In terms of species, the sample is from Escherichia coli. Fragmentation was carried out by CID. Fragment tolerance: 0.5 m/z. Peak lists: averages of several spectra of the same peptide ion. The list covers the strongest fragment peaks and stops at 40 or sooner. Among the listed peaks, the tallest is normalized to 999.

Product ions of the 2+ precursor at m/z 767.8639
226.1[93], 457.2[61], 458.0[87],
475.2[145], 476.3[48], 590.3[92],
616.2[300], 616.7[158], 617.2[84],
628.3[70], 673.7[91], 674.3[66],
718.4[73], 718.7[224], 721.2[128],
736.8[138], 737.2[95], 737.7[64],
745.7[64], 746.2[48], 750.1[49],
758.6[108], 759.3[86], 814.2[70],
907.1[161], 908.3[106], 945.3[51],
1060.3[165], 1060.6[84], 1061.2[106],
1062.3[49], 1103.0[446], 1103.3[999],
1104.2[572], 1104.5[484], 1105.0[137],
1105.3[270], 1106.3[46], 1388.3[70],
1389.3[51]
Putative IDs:
* TSDKPVWMDQAEK (firm)
Modifications: none
Chemical formula: C66H103N17O23S
Explained intensity: 52%
Cleavages seen: 8 of 12
Protein's organism: Escherichia coli
Order not shown by the fragments: T1-S2, P5-V6, Q10-E12
Peaks accounted for: 475.2 [y4] | 590.3 [y5] | 721.2 [y6] | 907.1 [y7] | 1103.3 [y9] | 616.2 [y10 2+] | 673.7 [y11 2+] | 628.3 [b6] | 814.2 [b7] | 945.3 [b8] | 1060.3 [b9] | 1388.3 [b12] | 457.2 [y4-H2O] | 458.0 [y4-NH3] | 758.6 [p-H2O 2+] | 476.3 [y4 iso1] | 1104.2 [y9 iso1] | 1389.3 [b12 iso1]